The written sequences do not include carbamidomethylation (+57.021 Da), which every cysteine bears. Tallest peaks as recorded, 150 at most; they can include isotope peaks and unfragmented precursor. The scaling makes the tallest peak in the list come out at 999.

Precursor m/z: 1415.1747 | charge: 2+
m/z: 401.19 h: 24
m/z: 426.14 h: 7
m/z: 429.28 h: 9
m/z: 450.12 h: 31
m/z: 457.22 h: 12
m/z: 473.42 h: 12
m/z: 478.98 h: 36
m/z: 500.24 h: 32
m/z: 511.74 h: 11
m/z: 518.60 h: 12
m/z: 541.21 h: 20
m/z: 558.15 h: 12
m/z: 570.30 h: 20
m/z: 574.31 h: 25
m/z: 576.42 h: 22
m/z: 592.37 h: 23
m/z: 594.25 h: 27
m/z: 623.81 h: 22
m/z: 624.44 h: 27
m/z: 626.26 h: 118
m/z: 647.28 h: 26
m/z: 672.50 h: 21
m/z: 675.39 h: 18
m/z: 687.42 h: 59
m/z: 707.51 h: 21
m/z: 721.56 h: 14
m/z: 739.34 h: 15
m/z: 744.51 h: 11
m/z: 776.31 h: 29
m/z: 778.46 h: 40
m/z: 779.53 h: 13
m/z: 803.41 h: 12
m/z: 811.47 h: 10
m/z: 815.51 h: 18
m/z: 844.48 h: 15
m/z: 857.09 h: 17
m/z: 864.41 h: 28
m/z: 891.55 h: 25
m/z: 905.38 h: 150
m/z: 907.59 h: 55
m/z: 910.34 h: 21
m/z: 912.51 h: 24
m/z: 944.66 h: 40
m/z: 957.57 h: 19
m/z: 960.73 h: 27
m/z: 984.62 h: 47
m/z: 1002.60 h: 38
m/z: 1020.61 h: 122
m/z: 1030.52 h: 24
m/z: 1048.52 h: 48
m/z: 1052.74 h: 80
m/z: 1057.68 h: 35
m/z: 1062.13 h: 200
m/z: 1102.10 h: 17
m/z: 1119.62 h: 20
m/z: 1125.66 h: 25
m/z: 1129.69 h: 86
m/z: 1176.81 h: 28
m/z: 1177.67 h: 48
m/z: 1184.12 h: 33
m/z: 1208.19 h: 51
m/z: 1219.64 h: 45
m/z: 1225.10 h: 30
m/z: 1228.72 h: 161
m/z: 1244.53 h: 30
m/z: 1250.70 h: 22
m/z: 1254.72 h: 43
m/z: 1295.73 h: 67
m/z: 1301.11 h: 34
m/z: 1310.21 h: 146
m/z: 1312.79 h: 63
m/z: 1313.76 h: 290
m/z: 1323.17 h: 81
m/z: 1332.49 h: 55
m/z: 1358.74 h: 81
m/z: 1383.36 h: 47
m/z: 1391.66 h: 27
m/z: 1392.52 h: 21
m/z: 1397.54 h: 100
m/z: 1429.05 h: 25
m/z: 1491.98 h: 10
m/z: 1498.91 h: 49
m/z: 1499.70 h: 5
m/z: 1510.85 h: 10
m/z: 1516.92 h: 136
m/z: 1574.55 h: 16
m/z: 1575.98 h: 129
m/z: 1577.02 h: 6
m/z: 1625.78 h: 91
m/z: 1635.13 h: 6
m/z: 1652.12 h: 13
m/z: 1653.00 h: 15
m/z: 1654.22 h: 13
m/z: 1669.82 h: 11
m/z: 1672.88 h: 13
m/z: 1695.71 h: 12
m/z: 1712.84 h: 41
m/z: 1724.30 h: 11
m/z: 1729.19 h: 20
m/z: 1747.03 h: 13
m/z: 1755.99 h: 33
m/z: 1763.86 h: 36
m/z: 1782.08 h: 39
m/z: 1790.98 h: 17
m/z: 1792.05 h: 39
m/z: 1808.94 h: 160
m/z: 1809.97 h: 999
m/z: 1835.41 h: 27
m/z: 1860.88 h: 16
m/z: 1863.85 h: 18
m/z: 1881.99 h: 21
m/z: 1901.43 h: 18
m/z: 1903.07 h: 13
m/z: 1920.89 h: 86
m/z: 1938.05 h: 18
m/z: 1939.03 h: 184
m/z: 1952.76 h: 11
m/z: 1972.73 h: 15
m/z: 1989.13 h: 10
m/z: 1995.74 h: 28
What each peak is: 592.37: b5, 687.42: y5, 707.51: b6, 778.46: b7, 779.53: b7 M+1, 891.55: b8, 905.38: y14(2+), 1002.60: b9-H2O, 1020.61: b9, 1030.52: y8-H2O, 1048.52: y8, 1062.13: y17(2+), 1177.67: y9, 1228.72: y20(2+), 1254.72: b11, 1295.73: y10-H2O, 1310.21: y21(2+), 1313.76: y10, 1323.17: b22(2+), 1358.74: y22(2+), 1498.91: b13-H2O, 1516.92: b13, 1575.98: y12, 1577.02: y12 M+1, 1712.84: y13, 1782.08: b15, 1792.05: y14-H2O, 1809.97: y14, 1920.89: y15-H2O, 1939.03: y15
Leading candidate: LPYAFDALEPHFDK[Label:13C(6)15N(2)]ETMEIHHDR[Label:13C(6)15N(4)] - 0.99
Mass error: +0.0 ppm
Explained intensity: 57%
Organism: Staphylococcus aureus
Precursor neutral mass: 2828.335 Da
Residues whose order the peaks leave open: A4-F5, F12-D13, T16-E18, I19-D22

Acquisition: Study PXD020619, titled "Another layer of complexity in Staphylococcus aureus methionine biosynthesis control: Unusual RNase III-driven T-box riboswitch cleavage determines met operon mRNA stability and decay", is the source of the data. Origin (species): Staphylococcus aureus subsp. aureus str. Newman. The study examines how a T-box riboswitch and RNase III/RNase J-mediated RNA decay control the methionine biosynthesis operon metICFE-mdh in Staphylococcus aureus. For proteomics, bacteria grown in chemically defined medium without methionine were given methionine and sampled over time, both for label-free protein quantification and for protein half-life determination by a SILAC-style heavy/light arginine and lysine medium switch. Recorded for this sample: strain: Newman; material: cells; medium: chemically defined medium without methionine; treatment: methionine addition after methionine deprivation; dose: 10 mM methionine. Digestion protease: trypsin. Fragment masses are of low resolution, good to about 0.5 m/z.